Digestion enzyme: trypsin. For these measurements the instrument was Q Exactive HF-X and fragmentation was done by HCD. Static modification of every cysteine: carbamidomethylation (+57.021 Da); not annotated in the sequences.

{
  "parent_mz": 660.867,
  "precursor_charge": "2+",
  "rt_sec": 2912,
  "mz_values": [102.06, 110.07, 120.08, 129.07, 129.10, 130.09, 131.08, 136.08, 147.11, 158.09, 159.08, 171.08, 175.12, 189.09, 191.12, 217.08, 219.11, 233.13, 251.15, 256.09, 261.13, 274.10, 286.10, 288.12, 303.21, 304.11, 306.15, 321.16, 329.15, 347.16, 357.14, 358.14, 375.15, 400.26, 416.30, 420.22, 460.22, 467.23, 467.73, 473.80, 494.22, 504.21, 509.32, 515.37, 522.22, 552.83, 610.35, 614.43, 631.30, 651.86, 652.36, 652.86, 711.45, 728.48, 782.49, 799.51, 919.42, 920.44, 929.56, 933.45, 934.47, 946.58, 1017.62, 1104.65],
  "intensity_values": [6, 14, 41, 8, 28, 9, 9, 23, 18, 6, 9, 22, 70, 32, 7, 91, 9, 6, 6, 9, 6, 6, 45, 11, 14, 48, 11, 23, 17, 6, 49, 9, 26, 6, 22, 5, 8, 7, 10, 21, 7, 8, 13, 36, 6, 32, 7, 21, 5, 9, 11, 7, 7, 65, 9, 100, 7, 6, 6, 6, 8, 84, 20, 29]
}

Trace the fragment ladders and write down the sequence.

In neutral form, the 2+ precursor at m/z 660.867 has a mass of 1319.719 Da.

y-ion series, C-terminus onward, starting at 19.018 (water plus a proton):
y1 175.12: +156.10 = R
y2 303.21: +128.09 = K
y3 416.30: +113.09 = L/I
y4 515.37: +99.07 = V
y5 614.43: +99.06 = V
y6 728.48: +114.05 = N
y7 799.51: +71.03 = A
y8 946.58: +147.07 = F
y9 1017.62: +71.04 = A
y10 1104.65: +87.03 = S
Final y -> MH+: 216.08 = maybe D + T, or E + S; order not shown

Reading the b ions from the N-terminus, with a proton (1.007) as the start:
b2 217.08: +216.07 = maybe D + T, or E + S; order not shown
b3 304.11: +87.03 = S
b4 375.15: +71.04 = A
b5 522.22: +147.07 = F

That gives [gap 216.07]SAFANVVLKR; these steps do not settle the rest. L is written for L/I.

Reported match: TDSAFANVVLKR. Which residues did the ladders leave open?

216.07 = TD (calculated 216.075)
The peptide's calculated mass is 1319.720 Da.

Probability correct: 99%
Annotated peaks:
- imm. F, 120.08
- internal-SA-CO, 131.08
- y1-NH3, 158.09
- internal-SA, 159.08
- y1, 175.12
- a2, 189.09
- internal-AF-CO, 191.12
- b2, 217.08
- internal-AF, 219.11
- internal-DSA-H2O, 256.09
- internal-DSA, 274.10
- b3-H2O, 286.10
- y2, 303.21
- b3, 304.11
- internal-SAF, 306.15
- a4, 347.16
- b4-H2O, 357.14
- b4, 375.15
- y7^2+, 400.26
- y3, 416.30
- y8^2+, 473.80
- a5, 494.22
- b5-H2O, 504.21
- y9^2+, 509.32
- y4, 515.37
- b5, 522.22
- y10^2+, 552.83
- y11^2+, 610.35
- y5, 614.43
- precursor-H2O^2+, 651.86
- precursor-H2O^2+ isotope, 652.36
- y6-NH3, 711.45
- y6, 728.48
- y7-NH3, 782.49
- y7, 799.51
- y8-NH3, 929.56
- y8, 946.58
- y9, 1017.62
- y10, 1104.65